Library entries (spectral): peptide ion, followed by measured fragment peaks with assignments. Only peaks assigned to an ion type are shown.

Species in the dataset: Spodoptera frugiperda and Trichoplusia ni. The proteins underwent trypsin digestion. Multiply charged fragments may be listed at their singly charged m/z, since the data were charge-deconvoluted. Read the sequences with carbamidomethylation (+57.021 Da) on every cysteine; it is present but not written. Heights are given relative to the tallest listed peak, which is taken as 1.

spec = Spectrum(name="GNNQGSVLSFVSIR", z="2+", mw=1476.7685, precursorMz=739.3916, Mz=[120.080, 172.072, 173.128, 175.119, 187.108, 201.123, 243.109, 268.103, 269.088, 286.115, 375.236, 397.152, 474.301, 587.832, 621.375, 708.407, 821.488, 920.557, 1007.589, 1046.595, 1064.610, 1175.641, 1192.680], abundance=[0.01, 0.08, 0.01, 0.08, 0.03, 0.01, 0.08, 0.01, 0.08, 0.05, 0.12, 0.02, 0.06, 0.02, 0.13, 0.42, 0.63, 0.21, 0.29, 0.05, 1.00, 0.08, 0.10], ann=["imm F", "b2", "LS-CO internal", "y1", "SV internal", "LS internal", "NQ internal", "b3-H2O", "b3-NH3", "b3", "y3", "b4-NH3", "y4", "y11-H2O^2", "y5", "y6", "y7", "y8", "y9", "y10-H2O", "y10", "y11-NH3", "y11"])
Match probability: 99%